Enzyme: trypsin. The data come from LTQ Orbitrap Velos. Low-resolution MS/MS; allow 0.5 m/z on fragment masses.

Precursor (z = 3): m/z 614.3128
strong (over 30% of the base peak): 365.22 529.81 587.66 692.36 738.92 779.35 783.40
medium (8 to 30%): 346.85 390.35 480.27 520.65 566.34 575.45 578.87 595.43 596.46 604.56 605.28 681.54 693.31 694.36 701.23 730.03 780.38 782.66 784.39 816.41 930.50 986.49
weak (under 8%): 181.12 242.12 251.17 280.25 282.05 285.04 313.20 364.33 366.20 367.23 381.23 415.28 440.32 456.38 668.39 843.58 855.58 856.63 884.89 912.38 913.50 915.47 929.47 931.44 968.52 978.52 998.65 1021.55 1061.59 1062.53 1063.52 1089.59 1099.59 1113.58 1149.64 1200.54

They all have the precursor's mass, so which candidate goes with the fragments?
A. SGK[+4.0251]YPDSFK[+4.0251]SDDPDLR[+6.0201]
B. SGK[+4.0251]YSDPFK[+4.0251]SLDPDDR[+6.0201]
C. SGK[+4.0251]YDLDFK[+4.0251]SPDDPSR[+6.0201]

C - SGK[+4.0251]YDLDFK[+4.0251]SPDDPSR[+6.0201].

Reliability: 99%
Matched peaks: 181.12 is y1 | 346.85 is y6^2+ | 365.22 is y3 | 366.20 is y3 M+1 | 390.35 is y7^2+ | 440.32 is b4 | 456.38 is y8^2+ | 480.27 is y4 | 529.81 is y9^2+ | 566.34 is b10-H2O^2+ or y14^3+ | 575.45 is b10^2+ | 587.66 is y10^2+ | 595.43 is y5 | 668.39 is b6 | 681.54 is b12^2+ | 692.36 is y6 | 693.31 is y6 M+1 | 701.23 is y12^2+ | 730.03 is b13-H2O^2+ | 738.92 is b13^2+ | 779.35 is y7 | 780.38 is y7 M+1 | 782.66 is y13^2+ | 783.40 is b7 | 784.39 is b7 M+1 | 912.38 is b8-H2O | 930.50 is b8 | 931.44 is b8 M+1 | 1062.53 is b9 | 1063.52 is b9 M+1 | 1149.64 is b10